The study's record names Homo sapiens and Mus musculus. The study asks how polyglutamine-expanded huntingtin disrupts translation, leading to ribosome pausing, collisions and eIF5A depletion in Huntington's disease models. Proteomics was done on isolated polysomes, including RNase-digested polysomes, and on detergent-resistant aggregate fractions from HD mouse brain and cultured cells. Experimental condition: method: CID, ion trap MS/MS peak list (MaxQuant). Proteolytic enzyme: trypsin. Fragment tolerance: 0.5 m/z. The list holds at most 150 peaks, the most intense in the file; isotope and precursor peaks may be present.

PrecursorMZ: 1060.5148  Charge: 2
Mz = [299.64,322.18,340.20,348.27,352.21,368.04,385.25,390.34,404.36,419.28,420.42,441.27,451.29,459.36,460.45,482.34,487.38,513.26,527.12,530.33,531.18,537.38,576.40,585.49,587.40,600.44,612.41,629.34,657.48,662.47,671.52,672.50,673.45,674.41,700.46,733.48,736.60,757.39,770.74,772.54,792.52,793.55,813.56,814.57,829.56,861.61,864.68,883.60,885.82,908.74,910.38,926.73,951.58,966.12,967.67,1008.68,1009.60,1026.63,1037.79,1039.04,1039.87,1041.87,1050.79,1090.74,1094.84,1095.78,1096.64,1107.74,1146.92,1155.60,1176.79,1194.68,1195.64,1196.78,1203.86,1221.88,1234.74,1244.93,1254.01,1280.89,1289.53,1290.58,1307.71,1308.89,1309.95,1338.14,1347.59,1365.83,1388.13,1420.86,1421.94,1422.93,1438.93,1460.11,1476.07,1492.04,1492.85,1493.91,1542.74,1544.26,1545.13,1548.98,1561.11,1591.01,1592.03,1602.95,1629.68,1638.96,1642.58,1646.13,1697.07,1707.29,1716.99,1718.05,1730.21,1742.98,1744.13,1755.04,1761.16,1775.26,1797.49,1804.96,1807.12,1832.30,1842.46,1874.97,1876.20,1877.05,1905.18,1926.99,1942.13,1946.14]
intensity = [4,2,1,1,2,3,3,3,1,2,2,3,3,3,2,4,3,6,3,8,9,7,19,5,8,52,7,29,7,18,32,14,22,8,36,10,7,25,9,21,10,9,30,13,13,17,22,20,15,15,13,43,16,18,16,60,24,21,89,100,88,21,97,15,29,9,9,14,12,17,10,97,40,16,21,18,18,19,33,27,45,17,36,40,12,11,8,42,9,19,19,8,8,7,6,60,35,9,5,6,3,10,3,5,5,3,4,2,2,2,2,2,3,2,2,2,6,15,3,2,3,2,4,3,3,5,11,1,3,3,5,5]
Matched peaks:
ion	m/z
y4-NH3	459.36
b4	530.33
b5	629.34
y5	662.47
b6	700.46
y6	733.48
b7	813.56
b7 isotope	814.57
y7	861.61
y15²⁺	864.68
b8-H2O	908.74
b8	926.73
y8	1008.68
y8 isotope	1009.60
b10-H2O	1094.84
b10-H2O isotope	1095.78
y9	1107.74
y10	1194.68
y10 isotope	1195.64
y11	1307.71
y12	1420.86
y12 isotope	1421.94
y13	1492.04
y13 isotope	1492.85
y14	1591.01
y14 isotope	1592.03
b15-NH3	1742.98
b16	1874.97
b17	1946.14
Hits:
  (carb)-FSDHVALLSVFQAWDDAR (medium)